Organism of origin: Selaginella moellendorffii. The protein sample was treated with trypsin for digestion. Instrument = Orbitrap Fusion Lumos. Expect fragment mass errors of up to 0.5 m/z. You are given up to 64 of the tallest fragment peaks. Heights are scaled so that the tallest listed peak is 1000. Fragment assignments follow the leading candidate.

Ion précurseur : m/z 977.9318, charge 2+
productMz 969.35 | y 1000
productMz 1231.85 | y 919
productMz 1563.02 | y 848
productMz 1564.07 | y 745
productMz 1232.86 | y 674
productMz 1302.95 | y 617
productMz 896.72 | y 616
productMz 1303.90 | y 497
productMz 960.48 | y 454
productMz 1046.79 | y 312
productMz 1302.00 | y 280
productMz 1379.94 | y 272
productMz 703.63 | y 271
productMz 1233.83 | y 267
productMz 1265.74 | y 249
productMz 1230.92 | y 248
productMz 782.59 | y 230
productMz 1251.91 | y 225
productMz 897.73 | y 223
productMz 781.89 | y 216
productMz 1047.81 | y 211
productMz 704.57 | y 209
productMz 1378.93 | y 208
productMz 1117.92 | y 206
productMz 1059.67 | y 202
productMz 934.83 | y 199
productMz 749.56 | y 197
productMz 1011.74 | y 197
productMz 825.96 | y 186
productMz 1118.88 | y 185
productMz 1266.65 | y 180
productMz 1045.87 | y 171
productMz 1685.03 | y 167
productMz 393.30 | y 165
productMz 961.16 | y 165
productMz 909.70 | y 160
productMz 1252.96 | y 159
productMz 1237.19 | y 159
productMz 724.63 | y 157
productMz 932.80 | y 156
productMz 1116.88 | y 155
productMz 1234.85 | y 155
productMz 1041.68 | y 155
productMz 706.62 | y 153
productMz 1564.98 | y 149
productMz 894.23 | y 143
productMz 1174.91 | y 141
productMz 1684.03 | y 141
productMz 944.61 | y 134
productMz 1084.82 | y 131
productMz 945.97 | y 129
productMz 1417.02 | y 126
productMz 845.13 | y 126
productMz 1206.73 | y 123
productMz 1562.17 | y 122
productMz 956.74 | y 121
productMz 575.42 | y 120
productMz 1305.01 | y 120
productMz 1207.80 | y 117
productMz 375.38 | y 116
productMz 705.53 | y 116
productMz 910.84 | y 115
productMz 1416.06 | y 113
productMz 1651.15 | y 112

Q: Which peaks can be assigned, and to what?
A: 375.38: b_4-H2O+; 393.30: b_4+; 706.62: b_7-H2O+; 724.63: b_7+; 749.56: y_5+; 894.23: y_14++; 896.72: y_6+; 897.73: y_6+ isotope; 944.61: b_9+; 969.35: prec-H2O++; 1011.74: y_7+; 1041.68: b_10-H2O+; 1059.67: b_10+; 1174.91: y_8+; 1206.73: b_11+; 1207.80: b_11+ isotope; 1231.85: y_9+; 1232.86: y_9+ isotope; 1378.93: y_10+; 1563.02: y_12+; 1564.07: y_12+ isotope; 1684.03: b_14+; 1685.03: b_14+ isotope

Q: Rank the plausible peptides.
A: [Gln->pyro-Glu]-QGHSPSFGYDFWYQPR - 0.99

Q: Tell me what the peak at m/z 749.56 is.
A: The peak at m/z 749.56 comes from y_5+, that is, the last 5 residues (WYQPR), charge 1+.

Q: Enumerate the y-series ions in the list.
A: y5, y6, y7, y8, y9, y10, y12 and y14.